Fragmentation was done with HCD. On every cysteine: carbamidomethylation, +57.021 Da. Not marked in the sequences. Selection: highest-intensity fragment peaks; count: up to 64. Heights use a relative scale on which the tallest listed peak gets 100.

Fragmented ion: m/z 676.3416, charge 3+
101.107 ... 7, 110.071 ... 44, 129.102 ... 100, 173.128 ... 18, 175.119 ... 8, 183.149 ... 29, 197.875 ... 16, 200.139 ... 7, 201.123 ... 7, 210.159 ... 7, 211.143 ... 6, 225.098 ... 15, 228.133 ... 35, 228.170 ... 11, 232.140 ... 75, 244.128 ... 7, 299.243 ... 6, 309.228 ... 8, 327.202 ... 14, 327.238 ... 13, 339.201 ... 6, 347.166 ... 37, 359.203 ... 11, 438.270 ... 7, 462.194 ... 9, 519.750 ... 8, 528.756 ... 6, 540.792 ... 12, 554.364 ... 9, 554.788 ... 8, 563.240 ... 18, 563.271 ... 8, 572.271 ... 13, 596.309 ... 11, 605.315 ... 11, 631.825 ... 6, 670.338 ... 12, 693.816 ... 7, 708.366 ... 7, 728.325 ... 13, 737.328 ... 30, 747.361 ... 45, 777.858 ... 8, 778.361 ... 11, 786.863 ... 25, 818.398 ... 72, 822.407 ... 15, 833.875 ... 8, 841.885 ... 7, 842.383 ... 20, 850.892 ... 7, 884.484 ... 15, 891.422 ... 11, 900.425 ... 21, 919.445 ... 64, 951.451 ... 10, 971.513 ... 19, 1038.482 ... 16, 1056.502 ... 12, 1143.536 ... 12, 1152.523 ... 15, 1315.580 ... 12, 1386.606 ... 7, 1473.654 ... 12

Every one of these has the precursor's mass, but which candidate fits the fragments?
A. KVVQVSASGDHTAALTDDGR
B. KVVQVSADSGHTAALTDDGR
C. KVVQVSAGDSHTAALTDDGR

KVVQVSAGDSHTAALTDDGR, candidate C.

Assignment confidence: very high
Peak annotations: 175.119 = y1 +R, 232.140 = y2 +G, 347.166 = y3 +D, 462.194 = y4 +D, 563.240 = y5 +T, 747.361 = y7 +AL, 818.398 = y8 +A, 919.445 = y9 +T, 1056.502 = y10 +H, 528.756 = y10(2+), 1143.536 = y11 +S, 572.271 = y11(2+), 1315.580 = y13 +GD, 693.816 = y14(2+) +A, 1473.654 = y15 +S, 737.328 = y15(2+), 786.863 = y16(2+) +V, 850.892 = y17(2+) +Q, 900.425 = y18(2+) +V, 228.170 = b2 +KV, 327.238 = b3 +V, 554.364 = b5 +QV, 884.484 = b9, 971.513 = b10 +S, 554.788 = b11(2+) +H, 605.315 = b12(2+) +T, 519.750 = y10-H2O(2+), 563.271 = y11-H2O(2+), 728.325 = y15-H2O(2+), 777.858 = y16-H2O(2+), 841.885 = y17-H2O(2+), 842.383 = y17-NH3(2+), 891.422 = y18-H2O(2+), 210.159 = b2-H2O, 211.143 = b2-NH3, 309.228 = b3-H2O, 438.270 = b4-NH3, 596.309 = b12-H2O(2+), 631.825 = b13-H2O(2+), 101.107 = a1, 299.243 = a3, 670.338 = precursor-H2O(3+), 200.139 = int(VQ-CO), 225.098 = int(SH), 228.133 = int(VQ), 244.128 = int(TAA), 327.202 = int(VVQ), 110.071 = imm H, 778.361 = y16-H2O(2+) 13C